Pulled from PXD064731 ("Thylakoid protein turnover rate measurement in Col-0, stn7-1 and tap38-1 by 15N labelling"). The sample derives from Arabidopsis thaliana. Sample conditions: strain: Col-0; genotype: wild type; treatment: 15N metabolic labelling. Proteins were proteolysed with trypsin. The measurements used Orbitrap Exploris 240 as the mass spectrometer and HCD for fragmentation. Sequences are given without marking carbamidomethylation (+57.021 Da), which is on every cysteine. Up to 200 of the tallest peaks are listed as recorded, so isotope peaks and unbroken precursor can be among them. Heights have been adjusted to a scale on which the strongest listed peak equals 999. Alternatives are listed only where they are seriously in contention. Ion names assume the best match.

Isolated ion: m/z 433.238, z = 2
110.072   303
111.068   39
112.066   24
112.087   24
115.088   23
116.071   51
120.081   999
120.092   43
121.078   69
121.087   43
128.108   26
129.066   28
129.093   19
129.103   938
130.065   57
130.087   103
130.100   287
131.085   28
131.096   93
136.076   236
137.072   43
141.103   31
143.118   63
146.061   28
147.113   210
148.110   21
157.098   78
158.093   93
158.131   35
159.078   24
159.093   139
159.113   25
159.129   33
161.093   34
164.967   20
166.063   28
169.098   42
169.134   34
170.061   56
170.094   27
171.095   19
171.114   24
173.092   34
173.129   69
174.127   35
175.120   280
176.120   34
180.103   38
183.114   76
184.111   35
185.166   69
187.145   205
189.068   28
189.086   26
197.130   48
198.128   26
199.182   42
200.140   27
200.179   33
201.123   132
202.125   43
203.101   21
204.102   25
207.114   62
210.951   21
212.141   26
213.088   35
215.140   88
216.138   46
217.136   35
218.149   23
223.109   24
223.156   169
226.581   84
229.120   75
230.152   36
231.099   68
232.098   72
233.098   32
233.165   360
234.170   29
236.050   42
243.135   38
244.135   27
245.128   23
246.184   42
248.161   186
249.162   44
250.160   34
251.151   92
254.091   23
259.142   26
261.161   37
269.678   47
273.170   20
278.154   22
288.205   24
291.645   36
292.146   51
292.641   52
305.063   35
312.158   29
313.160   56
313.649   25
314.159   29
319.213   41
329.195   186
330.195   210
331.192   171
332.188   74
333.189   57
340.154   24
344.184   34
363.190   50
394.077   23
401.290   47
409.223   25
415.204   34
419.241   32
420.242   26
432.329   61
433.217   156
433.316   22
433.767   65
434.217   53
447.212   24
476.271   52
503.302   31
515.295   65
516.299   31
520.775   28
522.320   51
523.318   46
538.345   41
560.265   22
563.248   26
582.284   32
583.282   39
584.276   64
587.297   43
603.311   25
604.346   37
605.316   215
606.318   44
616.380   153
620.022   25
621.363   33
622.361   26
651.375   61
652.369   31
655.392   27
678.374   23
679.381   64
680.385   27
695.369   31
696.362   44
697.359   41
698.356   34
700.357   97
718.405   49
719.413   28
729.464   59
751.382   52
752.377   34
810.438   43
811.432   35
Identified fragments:
147.113 y1
248.161 y2
363.190 y3
476.271 y4
605.316 y5
718.405 y6
261.161 b2
129.103 y1-H2O
130.087 y1-NH3
230.152 y2-H2O
587.297 y5-H2O
233.165 a2
120.081 imm F
234.170 a2+i
249.162 y2+i
606.318 y5+i
719.413 y6+i
Best candidate: FIELDTK, 0.95
PTMs: none | Formula: C40H64N8O13 | Protein match: ATP synthase subunit beta, chloroplastic (atpB, P19366) | Protein positions: 139-145 | Cleavage: one end was not made by the enzyme | Stretches of unproven order: none